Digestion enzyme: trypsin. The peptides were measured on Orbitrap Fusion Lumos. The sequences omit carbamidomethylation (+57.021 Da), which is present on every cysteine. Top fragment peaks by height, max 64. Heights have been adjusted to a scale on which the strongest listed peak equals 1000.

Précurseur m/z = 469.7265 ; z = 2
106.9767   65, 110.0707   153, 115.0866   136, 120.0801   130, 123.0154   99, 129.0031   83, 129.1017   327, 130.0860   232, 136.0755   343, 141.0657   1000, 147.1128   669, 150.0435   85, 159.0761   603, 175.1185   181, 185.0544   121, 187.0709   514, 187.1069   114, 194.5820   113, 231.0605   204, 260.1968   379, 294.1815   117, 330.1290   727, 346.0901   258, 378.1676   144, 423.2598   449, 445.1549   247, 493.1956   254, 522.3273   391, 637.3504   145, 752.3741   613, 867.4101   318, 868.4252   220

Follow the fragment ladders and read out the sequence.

The precursor has m/z 469.7265 and charge 2+, which gives a neutral mass of 937.438 Da.

From a start of water plus a proton (19.018), the y ions read from the C-terminal end:
y1 147.1128: +128.0950 = K
y2 260.1968: +113.0840 = L/I
y3 423.2598: +163.0630 = Y
y4 522.3273: +99.0675 = V
y5 637.3504: +115.0231 = D
y6 752.3741: +115.0237 = D
y7 867.4101: +115.0360 = D
The gap from the last y ion to the whole peptide (MH+) is 71.04, which corresponds to A

The matching peptide is ADDDVYIK; 937.439 Da is its calculated mass. Caveat: nothing in these steps tells L from I.

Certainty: firm, 99%
Fragment matches: 330.1290 [int DDV], 147.1128 [y1], 752.3741 [y6], 159.0761 [a2], 187.0709 [b2], 423.2598 [y3], 522.3273 [y4], 260.1968 [y2], 136.0755 [immonium Y], 129.1017 [y1-18], 867.4101 [y7], 346.0901 [int DDD], 493.1956 [int DDVY], 445.1549 [int DDDV], 130.0860 [y1-17], 231.0605 [int DD], 637.3504 [y5], 378.1676 [int DVY]